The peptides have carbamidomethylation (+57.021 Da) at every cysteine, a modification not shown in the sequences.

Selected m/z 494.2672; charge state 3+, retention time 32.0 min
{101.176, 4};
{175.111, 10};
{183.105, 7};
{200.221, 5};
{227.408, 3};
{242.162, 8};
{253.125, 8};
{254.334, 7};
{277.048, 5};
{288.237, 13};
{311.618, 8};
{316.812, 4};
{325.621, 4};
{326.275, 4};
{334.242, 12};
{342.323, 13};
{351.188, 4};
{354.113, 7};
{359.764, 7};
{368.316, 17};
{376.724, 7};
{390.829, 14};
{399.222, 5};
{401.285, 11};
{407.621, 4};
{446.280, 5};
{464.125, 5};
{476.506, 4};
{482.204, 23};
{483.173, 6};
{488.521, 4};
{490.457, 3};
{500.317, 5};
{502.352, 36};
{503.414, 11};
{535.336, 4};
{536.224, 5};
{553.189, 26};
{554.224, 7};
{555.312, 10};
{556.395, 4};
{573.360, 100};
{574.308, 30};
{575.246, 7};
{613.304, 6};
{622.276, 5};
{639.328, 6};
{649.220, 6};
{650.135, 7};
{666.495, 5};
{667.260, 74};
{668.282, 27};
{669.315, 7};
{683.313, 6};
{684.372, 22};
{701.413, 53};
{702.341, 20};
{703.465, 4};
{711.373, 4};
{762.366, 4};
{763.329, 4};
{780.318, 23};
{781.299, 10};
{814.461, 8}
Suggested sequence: DHTQANIQATLIR [70%] / none of these [30%]
Explained peaks:
| m/z | ion |
|---|---|
| 401.285 | y3 |
| 573.360 | y5 |
| 482.204 | b4 |
| 762.366 | b7-18 |
| 763.329 | b7-17 |

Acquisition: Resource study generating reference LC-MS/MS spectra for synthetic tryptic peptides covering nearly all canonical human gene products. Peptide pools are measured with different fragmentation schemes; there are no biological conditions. Recorded for this sample: run type: standard. Peptide fragmentation: HCD. No biological sample was used; the peptides were synthesised.